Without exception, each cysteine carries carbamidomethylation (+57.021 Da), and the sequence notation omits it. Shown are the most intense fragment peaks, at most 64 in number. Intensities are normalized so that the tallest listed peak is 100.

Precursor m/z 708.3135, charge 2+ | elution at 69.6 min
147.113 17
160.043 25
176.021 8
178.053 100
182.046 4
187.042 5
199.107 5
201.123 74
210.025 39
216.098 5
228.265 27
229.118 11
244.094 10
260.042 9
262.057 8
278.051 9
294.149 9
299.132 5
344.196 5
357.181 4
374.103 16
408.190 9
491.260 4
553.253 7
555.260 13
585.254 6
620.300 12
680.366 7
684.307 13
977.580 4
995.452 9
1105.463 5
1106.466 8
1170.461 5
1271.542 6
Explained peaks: y1 147.113, a2 201.123, b2 229.118, y2 294.149, y3-CH4SO 344.196, b3 357.181, y3 408.190, y4-CH4SO 491.260, y4 555.260, y9-H2O^2 585.254, y5-CH4SO 620.300, y5 684.307, y8-CH4SO 995.452, b9-NH3 1105.463
Candidate: DIQDM(+15.99)IEFNM(+15.99)K
Conf.: 0.99
Mods: oxidation on M5 and oxidation on M10
Monoisotopic mass: 1414.6109 Da
Precursor error: +1.1 ppm
Share of listed intensity explained: 38%
Cleavages seen: 7 of 10
Observed mass: 1414.612 Da

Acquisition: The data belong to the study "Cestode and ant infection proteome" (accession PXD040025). Taxon: Temnothorax nylanderi. The enzyme used for digestion was trypsin. MS/MS on Q Exactive HF, fragmentation by HCD.